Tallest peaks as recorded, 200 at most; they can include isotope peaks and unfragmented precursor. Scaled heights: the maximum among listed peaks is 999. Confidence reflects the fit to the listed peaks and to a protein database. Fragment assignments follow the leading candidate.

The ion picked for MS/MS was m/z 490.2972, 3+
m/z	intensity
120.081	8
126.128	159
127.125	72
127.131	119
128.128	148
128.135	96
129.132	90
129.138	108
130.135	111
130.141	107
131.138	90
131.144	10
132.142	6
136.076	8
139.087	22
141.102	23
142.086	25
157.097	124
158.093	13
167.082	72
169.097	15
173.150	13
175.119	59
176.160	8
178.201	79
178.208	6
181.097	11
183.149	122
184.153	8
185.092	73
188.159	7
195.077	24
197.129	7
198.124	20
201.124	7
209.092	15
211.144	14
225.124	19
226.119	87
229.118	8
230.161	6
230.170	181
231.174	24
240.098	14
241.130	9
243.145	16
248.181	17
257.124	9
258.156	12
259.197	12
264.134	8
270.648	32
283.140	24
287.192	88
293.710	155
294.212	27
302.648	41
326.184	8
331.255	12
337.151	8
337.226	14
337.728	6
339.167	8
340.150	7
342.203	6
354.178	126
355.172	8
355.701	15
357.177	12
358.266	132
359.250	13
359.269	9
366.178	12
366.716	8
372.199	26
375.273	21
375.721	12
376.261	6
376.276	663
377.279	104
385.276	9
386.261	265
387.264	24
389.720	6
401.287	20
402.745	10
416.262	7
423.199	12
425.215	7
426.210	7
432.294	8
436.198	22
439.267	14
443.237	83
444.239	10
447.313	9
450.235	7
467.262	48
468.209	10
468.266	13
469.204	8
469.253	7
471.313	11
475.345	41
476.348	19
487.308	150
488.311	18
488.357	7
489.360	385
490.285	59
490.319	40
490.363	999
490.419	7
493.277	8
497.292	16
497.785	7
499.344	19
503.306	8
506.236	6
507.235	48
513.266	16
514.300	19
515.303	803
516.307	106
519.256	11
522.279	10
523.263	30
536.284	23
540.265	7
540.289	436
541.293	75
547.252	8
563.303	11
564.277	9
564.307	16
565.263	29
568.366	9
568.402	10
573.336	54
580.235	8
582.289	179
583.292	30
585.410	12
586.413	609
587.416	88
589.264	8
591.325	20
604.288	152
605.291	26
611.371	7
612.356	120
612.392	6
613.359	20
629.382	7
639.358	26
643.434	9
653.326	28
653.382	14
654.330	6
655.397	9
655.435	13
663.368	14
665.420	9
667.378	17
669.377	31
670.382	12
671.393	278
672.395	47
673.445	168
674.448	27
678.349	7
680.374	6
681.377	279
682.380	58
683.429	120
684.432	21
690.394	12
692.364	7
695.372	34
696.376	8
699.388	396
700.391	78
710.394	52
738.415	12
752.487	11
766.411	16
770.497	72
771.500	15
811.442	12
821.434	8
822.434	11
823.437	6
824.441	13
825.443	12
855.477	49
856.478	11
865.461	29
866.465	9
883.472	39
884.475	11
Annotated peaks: 376.276 y1 +K[TMT6plex] | 586.413 y3 +PI | 293.710 y3 2+ | 673.445 y4 +S | 337.226 y4 2+ | 770.497 y5 +P | 287.192 b1 +[TMT6plex]-G | 386.261 b2 +V | 515.303 b3 +E | 612.356 b4 +P | 699.388 b5 +S | 883.472 b7 +PS | 359.250 y1-NH3 | 568.402 y3-H2O | 655.435 y4-H2O | 752.487 y5-H2O | 497.292 b3-H2O | 681.377 b5-H2O | 865.461 b7-H2O | 259.197 a1 | 358.266 a2 | 487.308 a3 | 671.393 a5 | 855.477 a7 | 157.097 internal PS-CO | 167.082 internal PS-H2O | 183.149 internal PI-CO | 185.092 internal PS | 201.124 internal VE-CO | 211.144 internal PI | 229.118 internal VE | 230.170 tag ion | 126.128 tag reporter | 127.125 tag reporter | 127.131 tag reporter | 128.128 tag reporter | 128.135 tag reporter | 129.132 tag reporter | 129.138 tag reporter | 130.135 tag reporter | 130.141 tag reporter | 131.138 tag reporter | 131.144 tag reporter | 132.142 tag reporter 13C | 184.153 internal PI-CO 13C | 231.174 tag ion 13C | 294.212 y3 2+ 13C | 337.728 y4 2+ 13C | 359.269 a2 13C | 377.279 y1 13C | 387.264 b2 13C | 488.311 a3 13C | 516.307 b3 13C | 587.416 y3 13C | 613.359 b4 13C | 672.395 a5 13C | 674.448 y4 13C | 682.380 b5-H2O 13C | 700.391 b5 13C | 771.500 y5 13C | 856.478 a7 13C | 866.465 b7-H2O 13C | 884.475 b7 13C
Rank 1: [TMT6plex]-GVEPSPSPIK[TMT6plex], 0.99
Modifications: a TMT 6/10/11-plex tag on the N-terminus and a TMT 6/10/11-plex tag on K10
Elemental formula: C61[13C]8H115N13[15N]2O19
Precursor error: -0.3 ppm
Matched intensity: 59%
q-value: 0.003
Protein: Ubiquitin recognition factor in ER-associated degradation protein 1 (Ufd1, P70362)
Measured neutral mass: 1467.870 Da

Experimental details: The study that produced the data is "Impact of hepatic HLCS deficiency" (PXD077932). Sample origin: Mus musculus. Conditions of this sample: run type: fraction series; material: liver; genotype: Hlcs floxed; time: 24 h fasted; tmt mix: eGFP-injected control and iCre-injected Hlcs liver knockout; fraction: 1. Proteolysis was carried out with trypsin. Note that the data were acquired on Orbitrap Fusion Lumos with HCD fragmentation.